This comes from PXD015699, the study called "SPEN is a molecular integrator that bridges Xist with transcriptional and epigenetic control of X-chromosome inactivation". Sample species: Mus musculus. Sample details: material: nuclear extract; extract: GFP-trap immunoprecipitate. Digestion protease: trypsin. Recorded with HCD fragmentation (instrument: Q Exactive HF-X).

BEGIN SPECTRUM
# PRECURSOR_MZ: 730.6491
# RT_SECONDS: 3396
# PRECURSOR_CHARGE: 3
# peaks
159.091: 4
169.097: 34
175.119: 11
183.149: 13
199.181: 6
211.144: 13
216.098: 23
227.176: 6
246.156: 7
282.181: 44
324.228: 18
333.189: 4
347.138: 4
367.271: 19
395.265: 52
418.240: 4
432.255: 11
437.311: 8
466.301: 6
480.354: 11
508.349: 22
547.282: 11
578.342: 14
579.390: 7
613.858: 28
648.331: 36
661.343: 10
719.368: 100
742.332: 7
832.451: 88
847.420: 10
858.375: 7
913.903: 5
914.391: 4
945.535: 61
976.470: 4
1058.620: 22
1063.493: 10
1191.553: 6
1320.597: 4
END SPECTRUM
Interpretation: TNMQTMYEQSEWGWKDR - 0.90
Modifications: none
Elemental formula: C94H136N26O31S2
Precursor mass error: -2.4 ppm
From protein: N-alpha-acetyltransferase 40 (Naa40, Q8VE10)
Precursor neutral mass: 2188.925 Da
Fragment ions: 175.119 y1, 418.240 y3, 661.343 y5, 847.420 y6, 976.470 y7, 1063.493 y8, 1191.553 y9, 1320.597 y10, 742.332 y11^2, 858.375 y13^2, 216.098 b2, 347.138 b3, 159.091 immonium W